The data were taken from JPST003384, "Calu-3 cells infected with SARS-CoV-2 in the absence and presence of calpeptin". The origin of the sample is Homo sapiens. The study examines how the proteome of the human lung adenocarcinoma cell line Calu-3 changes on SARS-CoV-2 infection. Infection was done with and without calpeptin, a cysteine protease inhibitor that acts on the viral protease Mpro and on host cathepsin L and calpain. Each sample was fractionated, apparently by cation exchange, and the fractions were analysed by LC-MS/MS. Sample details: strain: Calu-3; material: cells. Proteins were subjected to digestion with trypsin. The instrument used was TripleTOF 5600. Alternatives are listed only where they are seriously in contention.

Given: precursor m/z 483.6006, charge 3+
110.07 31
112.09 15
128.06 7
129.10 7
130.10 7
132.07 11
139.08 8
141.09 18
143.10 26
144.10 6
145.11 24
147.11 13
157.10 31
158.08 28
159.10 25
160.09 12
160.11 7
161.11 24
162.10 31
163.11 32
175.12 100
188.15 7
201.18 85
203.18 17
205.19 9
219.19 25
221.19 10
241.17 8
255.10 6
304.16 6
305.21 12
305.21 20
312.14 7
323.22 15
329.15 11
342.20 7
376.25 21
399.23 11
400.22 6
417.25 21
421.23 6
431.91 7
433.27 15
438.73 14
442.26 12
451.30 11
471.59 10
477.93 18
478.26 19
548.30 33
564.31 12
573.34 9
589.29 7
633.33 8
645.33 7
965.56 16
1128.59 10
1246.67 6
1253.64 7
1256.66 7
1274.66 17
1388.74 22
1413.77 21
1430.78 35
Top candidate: [iTRAQ8plex]-AGDRGDRLER
Estimated confidence: high
Lower-ranked matches: -
Modified residues: an iTRAQ 8-plex tag on the N-terminus | Calculated monoisotopic mass: 1447.7798 Da | Intensity explained: 32% | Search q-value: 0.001 | Species: Homo sapiens | Order taken from the database: R4-D6
Annotated peaks:
175.12,y_1
304.16,y_2
417.25,y_3
573.34,y_4
376.25,b_1
433.27,b_2
548.30,b_3
438.73,b_6²⁺
1274.66,b_9
399.23,y_3-H2O
400.22,y_3-NH3
1128.59,b_8-NH3
564.31,b_8-H2O²⁺
1256.66,b_9-H2O
1246.67,a_9
477.93,prec-NH3³⁺
329.15,int. GDR
112.09,R-NH3 immonium
305.21,intact tag